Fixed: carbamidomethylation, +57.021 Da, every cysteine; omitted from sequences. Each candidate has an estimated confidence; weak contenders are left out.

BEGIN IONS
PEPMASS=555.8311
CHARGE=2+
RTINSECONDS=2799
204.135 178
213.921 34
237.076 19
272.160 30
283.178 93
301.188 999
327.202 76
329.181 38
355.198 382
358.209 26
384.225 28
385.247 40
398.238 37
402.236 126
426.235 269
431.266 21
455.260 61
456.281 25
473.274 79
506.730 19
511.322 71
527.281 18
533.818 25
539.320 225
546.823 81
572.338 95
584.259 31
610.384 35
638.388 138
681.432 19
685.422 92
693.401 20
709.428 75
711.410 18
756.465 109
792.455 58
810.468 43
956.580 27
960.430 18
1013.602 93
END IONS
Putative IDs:
1. PGK(+72.02)ALVATPGK - 0.90
Modifications: lactylation on K3; Share of listed intensity explained: 92%; Cleavages seen: 9 of 10; Protein match: Nucleolin (NCL, P19338); Position in protein: 114-124; Taxon: Homo sapiens; Precursor neutral mass: 1109.648 Da; Cleavage: one end was not made by the enzyme; Order not fixed by the main ion series: G10-K11
Assignments:
mz,ion
204.135,y2
272.160,int(K(+72.02)A)
283.178,y3-18
301.188,y3
327.202,a3
329.181,int(GK(+72.02)A)
355.198,b3
384.225,y4-18
385.247,int(K(+72.02)AL)
398.238,a4
402.236,y4
426.235,b4
455.260,y5-18
473.274,y5
511.322,a5
539.320,b5
546.823,p-18^2+
572.338,y6
638.388,b6
681.432,a7
685.422,y7
709.428,b7
756.465,y8
792.455,b8-18
810.468,b8
956.580,y9
1013.602,y10

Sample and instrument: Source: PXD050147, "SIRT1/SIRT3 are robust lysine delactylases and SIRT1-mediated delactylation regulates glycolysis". Sampled organism(s): Homo sapiens. Conditions of this sample: strain: HepG2; material: cells; health: hepatoblastoma; genotype: wild type; extract: lysine lactylation peptide enrichment (pan anti-Kla). Digestion was done with trypsin. Instrument: Q Exactive HF, HCD.